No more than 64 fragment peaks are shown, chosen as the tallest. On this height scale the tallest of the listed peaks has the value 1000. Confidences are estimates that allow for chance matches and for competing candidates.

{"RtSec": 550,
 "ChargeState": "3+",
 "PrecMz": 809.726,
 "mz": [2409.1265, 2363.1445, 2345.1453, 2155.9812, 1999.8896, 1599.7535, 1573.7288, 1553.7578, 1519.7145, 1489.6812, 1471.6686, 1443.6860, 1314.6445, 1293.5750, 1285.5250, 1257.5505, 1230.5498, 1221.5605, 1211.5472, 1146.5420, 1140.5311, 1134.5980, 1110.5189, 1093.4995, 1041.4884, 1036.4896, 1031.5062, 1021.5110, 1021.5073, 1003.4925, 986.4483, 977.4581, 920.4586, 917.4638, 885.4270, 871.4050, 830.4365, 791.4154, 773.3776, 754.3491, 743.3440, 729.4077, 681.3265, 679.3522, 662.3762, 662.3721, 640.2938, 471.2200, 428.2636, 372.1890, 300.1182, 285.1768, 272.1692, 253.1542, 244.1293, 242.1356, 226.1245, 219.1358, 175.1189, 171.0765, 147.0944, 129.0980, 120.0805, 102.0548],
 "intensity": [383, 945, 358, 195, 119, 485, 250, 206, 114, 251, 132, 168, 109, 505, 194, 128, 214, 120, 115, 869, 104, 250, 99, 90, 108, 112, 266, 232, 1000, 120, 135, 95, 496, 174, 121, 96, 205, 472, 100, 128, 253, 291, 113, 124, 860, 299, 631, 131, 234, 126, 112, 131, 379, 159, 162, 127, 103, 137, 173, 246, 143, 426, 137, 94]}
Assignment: RPSLSTSTSNDM(ox)ITEEPHGVPR [0.99]
Elemental formula: C99H163N31O38S | Calculated monoisotopic mass: 2426.1496 Da | Backbone bonds with an ion: 12 of 21 | Order not shown by the fragments: R1-T8, P17-H18, G19-V20
Annotated peaks: y1 175.1189; y2 272.1692; y4 428.2636; y6 662.3721; y7 791.4154; y8 920.4586; y9 1021.5073; y10 1134.5980; b8 830.4365; b9 917.4638; b10 1031.5062; b11 1146.5420; b12 1293.5750; b14++ 754.3491; b18 1999.8896; b20 2155.9812; y9-H2O 1003.4925; b14-H2O 1489.6812; immonium E 102.0548

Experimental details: The protein sample was treated with trypsin for digestion.